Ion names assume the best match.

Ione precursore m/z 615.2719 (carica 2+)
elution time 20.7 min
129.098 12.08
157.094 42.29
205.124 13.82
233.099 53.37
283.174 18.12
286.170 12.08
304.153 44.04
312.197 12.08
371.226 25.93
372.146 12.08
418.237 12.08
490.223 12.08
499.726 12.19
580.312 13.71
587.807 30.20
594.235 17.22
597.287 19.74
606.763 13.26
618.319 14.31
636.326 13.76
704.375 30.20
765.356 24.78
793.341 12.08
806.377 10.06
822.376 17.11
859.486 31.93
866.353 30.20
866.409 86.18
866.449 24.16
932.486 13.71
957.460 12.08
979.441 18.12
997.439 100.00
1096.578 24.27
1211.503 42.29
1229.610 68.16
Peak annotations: 233.099: b(2), 418.237: y(4), 490.223: y(9)-H2O++, 594.235: b(5), 606.763: precursor-NH3++, 618.319: y(6)-H2O, 636.326: y(6), 765.356: y(7), 866.409: y(8), 979.441: y(9)-H2O, 997.439: y(9)
Best match: TMMTESMATAR, secure
PTMs: none
Formula: C47H84N14O18S3
Theoretical neutral mass: 1228.5250 Da
Error: +3.4 ppm
Cleavages seen: 5 of 10
Stretches of unproven order: T1-M2, S6-M7, A8-R11

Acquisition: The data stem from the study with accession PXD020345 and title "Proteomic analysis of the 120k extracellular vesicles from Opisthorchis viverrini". Source species: Opisthorchis viverrini. Sample conditions: material: 120k extracellular vesicles from adult worm excretory/secretory products; medium: RPMI 1640 with 1% glucose; extract: surface peptides (trypsin shaving). Proteolysis: trypsin. What were the spectra measured on? TripleTOF 6600.